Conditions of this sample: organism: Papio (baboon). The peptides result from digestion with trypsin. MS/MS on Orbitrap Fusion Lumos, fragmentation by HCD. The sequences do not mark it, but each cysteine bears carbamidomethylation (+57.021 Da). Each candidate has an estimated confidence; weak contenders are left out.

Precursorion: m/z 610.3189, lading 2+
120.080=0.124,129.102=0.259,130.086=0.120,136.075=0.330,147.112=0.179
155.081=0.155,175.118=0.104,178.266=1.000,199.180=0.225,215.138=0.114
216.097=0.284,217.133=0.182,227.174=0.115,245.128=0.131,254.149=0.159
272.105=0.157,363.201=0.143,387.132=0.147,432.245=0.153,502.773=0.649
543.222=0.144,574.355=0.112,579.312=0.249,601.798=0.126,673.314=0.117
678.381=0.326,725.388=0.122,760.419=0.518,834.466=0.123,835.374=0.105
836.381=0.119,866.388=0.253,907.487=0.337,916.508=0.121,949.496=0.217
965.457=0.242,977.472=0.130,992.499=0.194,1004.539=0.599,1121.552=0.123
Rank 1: TNPFGESGGIIK
Est. probability: 0.90
Other possibilities: -
Molecular formula: C54H86N14O18 | Calculated monoisotopic mass: 1218.6245 Da | Error: -1.0 ppm | Share of listed intensity explained: 35% | Bonds covered: 5 of 11 | Protein match: DCC-interacting protein 13-alpha (APPL1, A0A096MVI7)
Peak identities:
ion	m/z
imm. F	120.080
y1-H2O	129.102
y1-NH3	130.086
y1	147.112
b2	216.097
y10++	502.773
y6	574.355
y8	760.419
y9	907.487
y10	1004.539